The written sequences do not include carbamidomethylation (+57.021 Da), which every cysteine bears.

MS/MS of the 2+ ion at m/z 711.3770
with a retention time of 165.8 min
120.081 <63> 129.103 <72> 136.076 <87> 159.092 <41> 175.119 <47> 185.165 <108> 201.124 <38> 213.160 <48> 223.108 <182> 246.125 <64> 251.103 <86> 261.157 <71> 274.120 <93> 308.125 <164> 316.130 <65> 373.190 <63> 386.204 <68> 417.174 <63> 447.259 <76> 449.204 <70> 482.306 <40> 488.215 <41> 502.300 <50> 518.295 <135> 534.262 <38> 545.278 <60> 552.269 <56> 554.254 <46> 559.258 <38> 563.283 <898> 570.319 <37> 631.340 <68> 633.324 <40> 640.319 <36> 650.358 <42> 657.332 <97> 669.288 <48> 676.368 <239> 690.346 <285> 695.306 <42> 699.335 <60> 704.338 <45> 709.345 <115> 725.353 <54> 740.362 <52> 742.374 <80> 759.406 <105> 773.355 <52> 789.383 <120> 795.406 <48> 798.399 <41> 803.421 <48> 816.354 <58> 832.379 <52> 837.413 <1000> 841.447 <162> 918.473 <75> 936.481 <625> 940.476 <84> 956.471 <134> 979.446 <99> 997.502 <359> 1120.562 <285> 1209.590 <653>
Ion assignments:
261.157,y2 +NK
447.259,y4 +SV
518.295,y5 +A
633.324,y6 +D
690.346,y7 +G
837.413,y8 +F
936.481,y9 +V
1209.590,y11 +SW
213.160,b2 +VI
129.103,y1-H2O
918.473,y9-H2O
185.165,a2
373.190,int(SWV)
120.081,imm. F
159.092,imm. W
Candidate: VISWVFGDASVNK (high)
Modified residues: none; Elemental formula: C66H100N16O19; Monoisotopic mass: 1420.7351 Da; Matched intensity: 40%; Protein's organism: Toxoplasma gondii; Residues the ladder does not order: V1-I2, S3-W4, S10-V11, N12-K13

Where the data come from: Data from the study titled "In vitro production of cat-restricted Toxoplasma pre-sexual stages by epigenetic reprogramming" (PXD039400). Organisms in this study: Homo sapiens and Toxoplasma gondii RH. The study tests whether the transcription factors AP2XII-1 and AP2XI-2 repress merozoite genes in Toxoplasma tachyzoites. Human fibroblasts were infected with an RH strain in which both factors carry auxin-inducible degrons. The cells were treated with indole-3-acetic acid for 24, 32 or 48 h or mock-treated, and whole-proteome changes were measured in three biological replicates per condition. The enzyme used for digestion was trypsin. Spectra from Q Exactive HF.